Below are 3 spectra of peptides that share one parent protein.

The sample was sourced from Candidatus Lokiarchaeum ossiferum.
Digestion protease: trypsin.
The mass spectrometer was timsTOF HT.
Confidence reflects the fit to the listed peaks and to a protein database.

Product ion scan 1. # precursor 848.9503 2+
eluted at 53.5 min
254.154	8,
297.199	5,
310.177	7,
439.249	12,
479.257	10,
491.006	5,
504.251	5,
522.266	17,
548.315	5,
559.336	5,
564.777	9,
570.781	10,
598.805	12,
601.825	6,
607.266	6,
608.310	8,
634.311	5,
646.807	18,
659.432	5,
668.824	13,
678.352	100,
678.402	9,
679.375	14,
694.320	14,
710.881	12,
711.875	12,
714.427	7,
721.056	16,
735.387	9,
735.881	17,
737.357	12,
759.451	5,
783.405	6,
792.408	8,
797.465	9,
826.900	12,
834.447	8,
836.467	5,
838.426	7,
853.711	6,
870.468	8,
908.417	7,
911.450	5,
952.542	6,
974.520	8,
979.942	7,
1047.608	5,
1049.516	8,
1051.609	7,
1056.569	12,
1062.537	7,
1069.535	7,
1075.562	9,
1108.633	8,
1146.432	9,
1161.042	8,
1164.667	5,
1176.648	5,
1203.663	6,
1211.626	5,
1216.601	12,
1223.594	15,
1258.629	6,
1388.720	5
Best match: LLDPPLHEFLPDYK - 98%
Assignments:
310.177: y2
439.249: b4
504.251: y4-18
522.266: y4
678.352: y11^2+
735.881: y12^2+
783.405: y13-18^2+
792.408: y13^2+
911.450: y7
1258.629: y10

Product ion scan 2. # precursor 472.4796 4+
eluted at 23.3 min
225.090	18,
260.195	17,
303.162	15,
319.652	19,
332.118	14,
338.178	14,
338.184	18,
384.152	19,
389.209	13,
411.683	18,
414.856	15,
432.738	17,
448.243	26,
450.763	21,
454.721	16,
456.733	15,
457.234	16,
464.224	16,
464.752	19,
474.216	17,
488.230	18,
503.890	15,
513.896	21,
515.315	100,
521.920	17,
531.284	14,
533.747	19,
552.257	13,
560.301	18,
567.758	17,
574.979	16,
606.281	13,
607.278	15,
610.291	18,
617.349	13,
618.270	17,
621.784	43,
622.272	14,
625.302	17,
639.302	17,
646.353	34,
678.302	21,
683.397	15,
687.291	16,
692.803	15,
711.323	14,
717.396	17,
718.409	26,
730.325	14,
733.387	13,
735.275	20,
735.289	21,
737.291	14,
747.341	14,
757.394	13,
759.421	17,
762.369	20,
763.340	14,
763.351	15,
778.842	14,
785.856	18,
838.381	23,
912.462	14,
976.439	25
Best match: HSLHYAEHHEMPSALK - 99%
Assignments:
260.195: y2
319.652: b5^2+
338.184: b3
456.733: y8^2+
457.234: b4-18
488.230: b8^2+
515.315: y5
625.302: y11^2+
646.353: y6
757.394: y7-18
778.842: b13^2+
838.381: b7
912.462: y8

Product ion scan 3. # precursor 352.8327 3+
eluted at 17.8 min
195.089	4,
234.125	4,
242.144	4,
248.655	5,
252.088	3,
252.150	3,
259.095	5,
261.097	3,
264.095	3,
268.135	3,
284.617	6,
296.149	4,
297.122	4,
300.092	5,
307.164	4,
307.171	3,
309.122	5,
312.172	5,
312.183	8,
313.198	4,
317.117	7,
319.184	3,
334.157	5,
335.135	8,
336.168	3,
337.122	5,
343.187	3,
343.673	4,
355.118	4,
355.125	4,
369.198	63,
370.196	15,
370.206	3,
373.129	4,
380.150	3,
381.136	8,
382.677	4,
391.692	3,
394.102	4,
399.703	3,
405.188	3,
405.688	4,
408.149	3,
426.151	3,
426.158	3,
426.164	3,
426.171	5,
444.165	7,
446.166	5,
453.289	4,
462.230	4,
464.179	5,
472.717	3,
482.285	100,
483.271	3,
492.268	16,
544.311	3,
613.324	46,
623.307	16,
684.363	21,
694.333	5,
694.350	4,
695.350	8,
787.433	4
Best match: EENAMLGHR - 99%
Assignments:
195.089: internal-GH
259.095: b2
307.164: y5^2+
312.183: y2
355.125: b3-18
369.198: y3
373.129: b3
399.703: y7^2+
426.164: b4-18
444.165: b4
446.166: internal-ENAM
482.285: y4
613.324: y5
684.363: y6

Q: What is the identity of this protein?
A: pyruvate, phosphate dikinase (NEF87_001511, A0ABY6HRP1).

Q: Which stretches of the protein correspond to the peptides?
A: HSLHYAEHHEMPSALK (55-70), LLDPPLHEFLPDYK (621-634), EENAMLGHR (668-676).

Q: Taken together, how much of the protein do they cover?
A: 4% of the protein: 39 of 894 residues.